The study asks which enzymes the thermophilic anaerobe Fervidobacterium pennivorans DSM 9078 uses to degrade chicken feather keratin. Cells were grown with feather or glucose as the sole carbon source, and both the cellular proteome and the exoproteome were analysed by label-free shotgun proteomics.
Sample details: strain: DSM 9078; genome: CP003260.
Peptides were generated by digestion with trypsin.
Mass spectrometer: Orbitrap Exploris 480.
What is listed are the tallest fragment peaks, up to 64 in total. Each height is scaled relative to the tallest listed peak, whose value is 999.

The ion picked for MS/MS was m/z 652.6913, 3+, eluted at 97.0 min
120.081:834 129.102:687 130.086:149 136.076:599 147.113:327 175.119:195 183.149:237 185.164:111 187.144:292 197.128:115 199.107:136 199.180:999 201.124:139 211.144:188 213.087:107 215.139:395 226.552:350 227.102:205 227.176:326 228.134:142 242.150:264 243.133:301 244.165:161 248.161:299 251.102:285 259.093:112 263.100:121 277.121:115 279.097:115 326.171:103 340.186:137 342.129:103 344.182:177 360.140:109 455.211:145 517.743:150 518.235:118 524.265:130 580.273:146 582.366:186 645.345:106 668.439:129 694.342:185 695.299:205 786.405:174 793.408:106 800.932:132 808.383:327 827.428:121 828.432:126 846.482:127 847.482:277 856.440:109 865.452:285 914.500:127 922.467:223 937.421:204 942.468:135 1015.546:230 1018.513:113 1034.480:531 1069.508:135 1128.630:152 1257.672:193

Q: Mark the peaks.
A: 147.113 [y1], 248.161 [y2], 786.405 [y6], 914.500 [y7], 1015.546 [y8], 1128.630 [y9], 1257.672 [y10], 800.932 [y13^2+], 865.452 [y14^2+], 227.176 [b2], 828.432 [b7], 129.102 [y1-H2O], 130.086 [y1-NH3], 856.440 [y14-H2O^2+], 199.180 [a2], 326.171 [ETL-H2O internal], 342.129 [EET-H2O internal], 344.182 [ETL internal], 360.140 [EET internal], 120.081 [immonium F], 136.076 [immonium Y]

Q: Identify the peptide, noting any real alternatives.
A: LLEETLELTKYVFQ(deam)TK (near certain)

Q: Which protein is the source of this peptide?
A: Serine-pyruvate aminotransferase/archaeal aspartate aminotransferase (Ferpe_0342, H9UAE0), residues 38 to 53.

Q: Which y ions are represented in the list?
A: y1, y2, y6, y7, y8, y9, y10, y13 and y14.